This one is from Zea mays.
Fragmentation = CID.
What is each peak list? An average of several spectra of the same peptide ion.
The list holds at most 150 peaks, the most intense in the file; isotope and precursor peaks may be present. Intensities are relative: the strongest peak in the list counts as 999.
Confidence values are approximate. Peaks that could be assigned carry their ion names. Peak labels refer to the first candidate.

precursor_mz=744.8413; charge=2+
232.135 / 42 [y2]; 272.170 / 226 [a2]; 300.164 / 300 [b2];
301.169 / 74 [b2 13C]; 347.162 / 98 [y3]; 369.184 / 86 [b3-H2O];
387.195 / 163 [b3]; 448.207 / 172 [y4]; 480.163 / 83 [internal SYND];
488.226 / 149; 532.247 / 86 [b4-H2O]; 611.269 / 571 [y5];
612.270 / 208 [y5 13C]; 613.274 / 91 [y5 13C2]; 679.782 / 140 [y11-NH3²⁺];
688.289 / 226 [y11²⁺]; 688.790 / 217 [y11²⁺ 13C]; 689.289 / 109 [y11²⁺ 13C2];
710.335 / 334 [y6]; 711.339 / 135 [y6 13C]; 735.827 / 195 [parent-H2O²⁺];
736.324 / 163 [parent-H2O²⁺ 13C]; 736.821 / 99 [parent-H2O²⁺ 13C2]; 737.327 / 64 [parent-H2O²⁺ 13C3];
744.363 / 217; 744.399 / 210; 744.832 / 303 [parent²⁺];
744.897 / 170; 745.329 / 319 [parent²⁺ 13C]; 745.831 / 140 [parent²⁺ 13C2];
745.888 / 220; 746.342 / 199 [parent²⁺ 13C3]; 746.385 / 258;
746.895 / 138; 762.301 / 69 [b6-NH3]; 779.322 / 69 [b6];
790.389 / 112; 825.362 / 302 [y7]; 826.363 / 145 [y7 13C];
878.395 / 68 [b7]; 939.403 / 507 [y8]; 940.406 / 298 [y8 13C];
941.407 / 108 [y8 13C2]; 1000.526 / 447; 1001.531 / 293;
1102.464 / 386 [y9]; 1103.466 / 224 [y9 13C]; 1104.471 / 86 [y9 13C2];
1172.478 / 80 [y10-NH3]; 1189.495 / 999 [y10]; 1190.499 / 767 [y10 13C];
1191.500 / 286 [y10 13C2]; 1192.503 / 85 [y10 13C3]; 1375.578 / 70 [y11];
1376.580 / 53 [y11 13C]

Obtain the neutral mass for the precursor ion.
1487.668 Da, where the mass equals 2 times (m/z − 1.00728).

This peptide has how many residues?
It contains 12 residues.

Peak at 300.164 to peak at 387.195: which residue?
With a residue mass of 87.032, serine (S) matches the gap of 87.031.

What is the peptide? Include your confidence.
IWSYNDVYTDGR
Chance of being right: 99%
Other possibilities: none